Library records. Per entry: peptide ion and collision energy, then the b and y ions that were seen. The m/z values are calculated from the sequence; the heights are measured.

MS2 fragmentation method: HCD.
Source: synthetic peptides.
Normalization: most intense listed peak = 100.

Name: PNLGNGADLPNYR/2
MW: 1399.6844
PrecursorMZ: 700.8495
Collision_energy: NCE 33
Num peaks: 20
175.119 12 y1
212.103 100 b2
325.187 19 b3
338.182 5 y2
382.208 9 b4
452.225 4 y3
496.251 3 b5
549.278 54 y4
553.273 1 b6
624.310 1 b7
662.362 80 y5
739.337 4 b8
777.389 23 y6
848.426 14 y7
852.421 1 b9
905.448 37 y8
1019.490 24 y9
1076.512 71 y10
1189.596 38 y11
1303.639 16 y12

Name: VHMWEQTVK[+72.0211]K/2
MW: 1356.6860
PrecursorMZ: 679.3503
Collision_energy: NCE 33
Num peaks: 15
147.113 20 y1
237.135 100 b2
347.229 46 y2
368.175 43 b3
446.297 25 y3
547.345 14 y4
629.816 22 y9^2
675.404 9 y5
683.297 6 b5
804.446 11 y6
811.356 4 b6
912.403 7 b7
990.525 36 y7
1011.472 4 b8
1121.566 50 y8

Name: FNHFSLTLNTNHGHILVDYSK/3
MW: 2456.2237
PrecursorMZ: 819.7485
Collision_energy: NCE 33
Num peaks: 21
147.113 44 y1
199.108 10 y3^2
234.145 58 y2
262.119 7 b2
397.208 64 y3
399.178 100 b3
512.235 41 y4
546.246 23 b4
611.304 25 y5
724.388 37 y6
810.887 14 b14^2
837.472 16 y7
847.410 9 b7
856.442 15 y15^2
956.500 28 y17^2
974.531 17 y8
1030.034 35 y18^2
1031.019 26 b18^2
1031.552 47 y9
1168.611 11 y10
1497.745 9 y13